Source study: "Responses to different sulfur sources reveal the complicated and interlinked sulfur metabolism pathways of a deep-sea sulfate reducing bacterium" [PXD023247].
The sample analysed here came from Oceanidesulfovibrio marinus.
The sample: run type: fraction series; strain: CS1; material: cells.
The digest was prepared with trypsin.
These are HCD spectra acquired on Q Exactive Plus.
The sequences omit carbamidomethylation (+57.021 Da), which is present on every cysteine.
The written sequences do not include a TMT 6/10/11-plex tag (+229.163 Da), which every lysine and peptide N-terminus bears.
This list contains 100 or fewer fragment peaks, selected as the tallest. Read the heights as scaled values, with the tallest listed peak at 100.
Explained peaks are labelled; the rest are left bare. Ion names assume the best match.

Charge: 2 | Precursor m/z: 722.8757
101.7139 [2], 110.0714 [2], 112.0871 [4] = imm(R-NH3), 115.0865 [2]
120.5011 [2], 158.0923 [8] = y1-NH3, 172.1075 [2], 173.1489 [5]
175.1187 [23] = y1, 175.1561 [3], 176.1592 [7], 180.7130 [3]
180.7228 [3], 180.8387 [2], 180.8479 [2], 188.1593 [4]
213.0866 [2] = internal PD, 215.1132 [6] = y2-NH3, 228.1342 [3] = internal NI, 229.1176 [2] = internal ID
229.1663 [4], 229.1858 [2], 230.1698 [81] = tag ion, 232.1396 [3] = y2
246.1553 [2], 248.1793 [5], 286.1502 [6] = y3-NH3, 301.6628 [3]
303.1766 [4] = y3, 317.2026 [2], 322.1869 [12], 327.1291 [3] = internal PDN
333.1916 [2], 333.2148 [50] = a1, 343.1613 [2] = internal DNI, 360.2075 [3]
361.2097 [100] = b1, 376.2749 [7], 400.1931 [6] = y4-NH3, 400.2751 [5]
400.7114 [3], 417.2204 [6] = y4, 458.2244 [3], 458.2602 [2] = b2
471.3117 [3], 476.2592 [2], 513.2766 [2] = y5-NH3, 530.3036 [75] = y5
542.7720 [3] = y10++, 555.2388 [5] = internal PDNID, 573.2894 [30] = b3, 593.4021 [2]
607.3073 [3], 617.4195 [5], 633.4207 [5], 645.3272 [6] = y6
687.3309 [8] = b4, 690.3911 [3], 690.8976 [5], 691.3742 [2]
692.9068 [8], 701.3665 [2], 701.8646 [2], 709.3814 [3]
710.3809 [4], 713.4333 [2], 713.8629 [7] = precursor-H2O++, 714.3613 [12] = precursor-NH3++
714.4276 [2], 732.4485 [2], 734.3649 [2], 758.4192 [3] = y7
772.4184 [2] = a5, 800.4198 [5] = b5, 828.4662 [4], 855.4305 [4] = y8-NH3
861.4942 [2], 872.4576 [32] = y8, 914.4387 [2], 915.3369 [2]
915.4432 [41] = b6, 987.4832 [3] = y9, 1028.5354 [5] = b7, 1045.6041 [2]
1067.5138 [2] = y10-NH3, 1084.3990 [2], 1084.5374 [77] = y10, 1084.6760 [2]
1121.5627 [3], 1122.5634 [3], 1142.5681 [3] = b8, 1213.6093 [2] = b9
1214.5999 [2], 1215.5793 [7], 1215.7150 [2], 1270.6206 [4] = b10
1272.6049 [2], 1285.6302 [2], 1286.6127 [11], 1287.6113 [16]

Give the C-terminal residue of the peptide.
Arginine (R)

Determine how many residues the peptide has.
It contains 11 residues.

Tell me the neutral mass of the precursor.
Neutral mass = 2 × (m/z − 1.00728) = 1443.737 Da.

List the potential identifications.
MPDNIDINAGR
Probability: 0.99
Alternative assignments: none close

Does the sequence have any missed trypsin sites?
Zero.